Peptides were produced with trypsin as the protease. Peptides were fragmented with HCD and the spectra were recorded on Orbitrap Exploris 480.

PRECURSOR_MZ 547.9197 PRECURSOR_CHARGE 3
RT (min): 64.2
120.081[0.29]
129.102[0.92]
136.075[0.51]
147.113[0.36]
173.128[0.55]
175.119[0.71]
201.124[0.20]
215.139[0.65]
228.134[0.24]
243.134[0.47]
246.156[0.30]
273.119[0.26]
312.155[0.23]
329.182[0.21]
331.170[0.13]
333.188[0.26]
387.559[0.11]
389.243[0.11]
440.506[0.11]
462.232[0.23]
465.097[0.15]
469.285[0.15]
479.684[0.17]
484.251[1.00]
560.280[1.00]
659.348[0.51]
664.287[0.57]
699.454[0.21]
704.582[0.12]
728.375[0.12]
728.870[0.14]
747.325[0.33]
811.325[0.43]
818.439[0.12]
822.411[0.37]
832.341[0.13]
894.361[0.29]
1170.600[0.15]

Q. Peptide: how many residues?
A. It has 14 residues.

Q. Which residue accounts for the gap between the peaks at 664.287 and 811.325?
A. The difference is 147.038, which corresponds to methionine (M) with oxidation, residue mass 147.035.

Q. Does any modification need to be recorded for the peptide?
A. The answer is yes: oxidation on M7 and oxidation on M8.

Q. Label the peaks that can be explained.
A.
y1: 175.119
y3: 333.188
y4: 462.232
y6: 664.287
y7: 811.325
y8 2+: 479.684
b2: 243.134
y7-CH4SO: 747.325
y8-CH4SO: 894.361
b3-H2O: 312.155
a2: 215.139
int(SIQ): 329.182

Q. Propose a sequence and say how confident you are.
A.
1. IESIQLM[Oxidation]M[Oxidation]DSETGR, almost certain